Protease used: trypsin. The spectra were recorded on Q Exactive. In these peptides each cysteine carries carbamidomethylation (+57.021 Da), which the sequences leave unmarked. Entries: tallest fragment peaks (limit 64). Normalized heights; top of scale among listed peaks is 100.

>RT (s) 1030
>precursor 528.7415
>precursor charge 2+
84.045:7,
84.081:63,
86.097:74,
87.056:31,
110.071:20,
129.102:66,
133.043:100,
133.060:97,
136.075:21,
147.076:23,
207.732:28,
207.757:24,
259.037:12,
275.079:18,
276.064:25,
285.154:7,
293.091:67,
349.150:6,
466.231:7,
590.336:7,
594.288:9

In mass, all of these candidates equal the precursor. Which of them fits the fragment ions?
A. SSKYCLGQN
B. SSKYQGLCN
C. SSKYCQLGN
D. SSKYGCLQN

(B)
Compare the matched b and y ions: 2 for A, 4 for B, 2 for C and 2 for D.

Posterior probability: 99%
Interpreted peaks: 133.043 -> immonium C(cam) | 133.060 -> y1 | 86.097 -> immonium L/I | 293.091 -> y2 | 84.081 -> immonium K-NH3 | 87.056 -> immonium N | 276.064 -> y2-NH3 | 147.076 -> a2 | 136.075 -> immonium Y | 275.079 -> y2-H2O | 594.288 -> b5 | 285.154 -> b3-H2O | 84.045 -> immonium Q-NH3 | 466.231 -> b4 | 349.150 -> YQG internal